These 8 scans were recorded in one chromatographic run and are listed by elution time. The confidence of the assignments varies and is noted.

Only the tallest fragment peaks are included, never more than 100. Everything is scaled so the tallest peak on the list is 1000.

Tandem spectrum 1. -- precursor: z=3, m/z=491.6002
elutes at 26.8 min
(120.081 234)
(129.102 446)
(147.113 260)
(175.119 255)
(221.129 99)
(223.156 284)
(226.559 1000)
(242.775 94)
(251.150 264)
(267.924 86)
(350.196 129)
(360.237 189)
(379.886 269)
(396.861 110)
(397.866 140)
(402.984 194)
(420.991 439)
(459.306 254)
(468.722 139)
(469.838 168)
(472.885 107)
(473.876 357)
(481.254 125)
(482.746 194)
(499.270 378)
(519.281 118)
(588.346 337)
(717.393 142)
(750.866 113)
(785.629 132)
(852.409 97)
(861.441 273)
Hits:
1) HITFIGSEEVGRK, probability 99%
Chemical formula: C65H105N19O20
Monoisotopic mass: 1471.7783 Da
Matched intensity: 45%
From protein: Aldehyde dehydrogenase domain-containing protein (FOMPIDRAFT_1022465, S8EH06)
Neutral mass: 1471.779 Da
Labelled peaks: 147.11 = y1; 360.24 = y3; 459.31 = y4; 588.35 = y5; 717.39 = y6; 861.44 = y8; 251.15 = b2; 499.27 = b4; 129.10 = y1-H2O; 350.20 = y6-H2O++; 481.25 = b4-H2O; 223.16 = a2; 120.08 = immonium F

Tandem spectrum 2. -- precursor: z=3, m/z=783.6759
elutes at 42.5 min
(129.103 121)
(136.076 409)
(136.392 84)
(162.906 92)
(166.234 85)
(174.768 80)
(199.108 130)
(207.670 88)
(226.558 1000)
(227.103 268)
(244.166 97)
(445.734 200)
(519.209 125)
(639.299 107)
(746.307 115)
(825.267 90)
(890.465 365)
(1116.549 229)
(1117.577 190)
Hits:
1) YADM(ox)DETYVEPEPEEYKPK, probability 60%
Neutral mass: 2348.006 Da
Labelled peaks: 244.17 = y2; 890.47 = y7; 445.73 = y7++; 1116.55 = y9; 129.10 = y1-H2O; 519.21 = PEEY internal; 136.08 = immonium Y

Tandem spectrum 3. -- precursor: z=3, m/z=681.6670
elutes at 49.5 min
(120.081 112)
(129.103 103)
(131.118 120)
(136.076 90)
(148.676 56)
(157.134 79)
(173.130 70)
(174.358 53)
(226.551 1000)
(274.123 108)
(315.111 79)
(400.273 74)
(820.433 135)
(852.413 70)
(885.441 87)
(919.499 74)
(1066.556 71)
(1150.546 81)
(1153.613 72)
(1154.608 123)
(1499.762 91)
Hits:
1) IC(cam)ATVSEESFVEQYPRK, probability 90%
Chemical formula: C89H139N23O30S
Monoisotopic mass: 2041.9779 Da
Matched intensity: 34%
From protein: Dihydrodipicolinate synthetase (FOMPIDRAFT_75197, S8FWM8)
Neutral mass: 2041.979 Da
Labelled peaks: 400.27 = y3; 820.43 = y6; 919.50 = y7; 1066.56 = y8; 1153.61 = y9; 885.44 = y15++; 274.12 = b2; 129.10 = y1-H2O; 120.08 = immonium F; 136.08 = immonium Y

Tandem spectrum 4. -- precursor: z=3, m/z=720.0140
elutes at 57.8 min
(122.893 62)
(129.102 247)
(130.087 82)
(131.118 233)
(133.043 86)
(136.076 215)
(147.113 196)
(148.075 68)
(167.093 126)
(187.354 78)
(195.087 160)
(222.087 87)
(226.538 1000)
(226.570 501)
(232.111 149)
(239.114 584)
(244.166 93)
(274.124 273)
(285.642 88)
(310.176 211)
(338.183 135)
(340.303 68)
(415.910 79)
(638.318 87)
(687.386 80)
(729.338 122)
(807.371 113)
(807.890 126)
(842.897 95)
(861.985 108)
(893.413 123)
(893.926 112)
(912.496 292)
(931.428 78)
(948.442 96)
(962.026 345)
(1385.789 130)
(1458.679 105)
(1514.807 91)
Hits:
1) IC(cam)VTAGVGSDHIDLNAC(cam)VEK, probability 90%
Chemical formula: C89H148N26O32S2
Monoisotopic mass: 2157.0194 Da
Matched intensity: 22%
From protein: Formate dehydrogenase (FOMPIDRAFT_1039841, S8G416)
Neutral mass: 2157.020 Da
Labelled peaks: 147.11 = y1; 948.44 = y8; 729.34 = y13++; 807.37 = y15++; 842.90 = y16++; 893.41 = y17++; 274.12 = b2; 129.10 = y1-H2O; 130.09 = y1-NH3; 931.43 = y8-NH3; 133.04 = immonium C(cam)

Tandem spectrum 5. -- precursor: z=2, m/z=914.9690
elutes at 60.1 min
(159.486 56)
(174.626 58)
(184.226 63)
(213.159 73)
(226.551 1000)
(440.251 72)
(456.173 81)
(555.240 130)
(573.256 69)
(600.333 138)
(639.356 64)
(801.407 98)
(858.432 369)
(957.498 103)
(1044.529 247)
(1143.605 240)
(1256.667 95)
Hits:
1) ETGADVIVSVGGGSPVDAAK, probability 90%
Chemical formula: C77H129N21O30
Monoisotopic mass: 1827.9214 Da
Matched intensity: 56%
From protein: Uncharacterized protein (FOMPIDRAFT_1063307, S8EX32)
Neutral mass: 1827.923 Da
Labelled peaks: 600.33 = y6; 801.41 = y9; 858.43 = y10; 957.50 = y11; 1044.53 = y12; 1143.61 = y13; 1256.67 = y14; 573.26 = b6; 456.17 = b5-H2O; 555.24 = b6-H2O; 213.16 = VI internal

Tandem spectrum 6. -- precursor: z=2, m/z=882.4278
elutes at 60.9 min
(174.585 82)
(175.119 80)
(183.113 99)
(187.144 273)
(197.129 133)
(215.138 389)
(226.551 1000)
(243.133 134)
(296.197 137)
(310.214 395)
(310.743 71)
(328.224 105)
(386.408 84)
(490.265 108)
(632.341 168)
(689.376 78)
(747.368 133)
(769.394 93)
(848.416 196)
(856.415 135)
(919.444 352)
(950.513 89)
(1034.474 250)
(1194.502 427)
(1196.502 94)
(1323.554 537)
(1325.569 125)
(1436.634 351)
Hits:
1) LTILEC(cam)DATDAASVER, probability 99%
Chemical formula: C72H122N20O29S
Monoisotopic mass: 1762.8407 Da
Matched intensity: 66%
From protein: Short-chain dehydrogenase (FOMPIDRAFT_57813, S8F3L7)
Neutral mass: 1762.841 Da
Labelled peaks: 175.12 = y1; 490.27 = y4; 632.34 = y6; 747.37 = y7; 848.42 = y8; 919.44 = y9; 1034.47 = y10; 1194.50 = y11; 1323.55 = y12; 1436.63 = y13; 215.14 = b2; 328.22 = b3; 197.13 = b2-H2O; 310.21 = b3-H2O; 187.14 = a2; 243.13 = LE internal

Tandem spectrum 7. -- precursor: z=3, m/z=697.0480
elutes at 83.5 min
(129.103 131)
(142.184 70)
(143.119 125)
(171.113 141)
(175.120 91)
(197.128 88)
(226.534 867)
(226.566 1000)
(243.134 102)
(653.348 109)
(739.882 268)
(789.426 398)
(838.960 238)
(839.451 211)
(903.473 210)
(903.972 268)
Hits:
1) GLLEVVSSSAEFESIPIRR, probability 90%
Chemical formula: C92H153N25O30
Monoisotopic mass: 2088.1215 Da
Matched intensity: 40%
Neutral mass: 2088.122 Da
Labelled peaks: 175.12 = y1; 739.88 = y13++; 789.43 = y14++; 838.96 = y15++; 903.47 = y16++; 171.11 = b2; 143.12 = a2; 903.97 = y16++ isotope

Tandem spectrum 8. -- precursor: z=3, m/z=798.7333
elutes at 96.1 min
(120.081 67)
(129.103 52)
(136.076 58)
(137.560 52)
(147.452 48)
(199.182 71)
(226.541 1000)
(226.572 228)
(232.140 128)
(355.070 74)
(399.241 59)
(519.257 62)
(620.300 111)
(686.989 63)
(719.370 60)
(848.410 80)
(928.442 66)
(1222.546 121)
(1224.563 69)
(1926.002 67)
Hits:
1) ILGEAMPFSIIGSTEEVTTADGR, probability 90%
Chemical formula: C103H168N26O37S
Monoisotopic mass: 2393.1784 Da
Matched intensity: 28%
From protein: Septin-type G domain-containing protein (FOMPIDRAFT_1170470, S8DQJ7)
Neutral mass: 2393.178 Da
Labelled peaks: 232.14 = y2; 519.26 = y5; 620.30 = y6; 719.37 = y7; 848.41 = y8; 1222.55 = y12; 199.18 = a2; 120.08 = immonium F

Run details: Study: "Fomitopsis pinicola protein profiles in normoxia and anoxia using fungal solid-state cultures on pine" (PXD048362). The sample material stems from Fomitopsis pinicola. Enzyme: trypsin. Spectrometer: Orbitrap Exploris 480.